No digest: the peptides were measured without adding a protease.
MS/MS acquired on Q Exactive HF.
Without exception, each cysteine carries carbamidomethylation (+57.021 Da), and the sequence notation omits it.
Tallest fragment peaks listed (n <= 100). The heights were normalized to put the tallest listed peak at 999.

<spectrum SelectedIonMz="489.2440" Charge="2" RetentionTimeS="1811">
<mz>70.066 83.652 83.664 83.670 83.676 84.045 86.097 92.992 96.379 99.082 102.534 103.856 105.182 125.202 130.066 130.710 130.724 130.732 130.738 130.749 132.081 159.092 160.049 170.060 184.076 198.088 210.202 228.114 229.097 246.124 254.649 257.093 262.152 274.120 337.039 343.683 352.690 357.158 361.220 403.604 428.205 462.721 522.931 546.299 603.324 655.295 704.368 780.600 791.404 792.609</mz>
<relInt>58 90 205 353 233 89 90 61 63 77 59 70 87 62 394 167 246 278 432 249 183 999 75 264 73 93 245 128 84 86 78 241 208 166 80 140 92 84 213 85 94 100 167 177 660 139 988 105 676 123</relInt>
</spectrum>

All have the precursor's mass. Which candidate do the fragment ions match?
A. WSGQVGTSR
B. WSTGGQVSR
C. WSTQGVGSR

Option: B; peptide: WSTGGQVSR. Matched ions (b and y): 5 for A, 8 for B and 6 for C.

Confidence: 0.99
Fragment ions: 84.045 (imm. Q-NH3) | 159.092 (imm. W) | 246.124 (a2) | 262.152 (y2) | 274.120 (b2) | 343.683 (y7-H2O^2+) | 352.690 (y7^2+) | 357.158 (b3-H2O) | 361.220 (y3) | 546.299 (y5) | 603.324 (y6) | 704.368 (y7) | 791.404 (y8)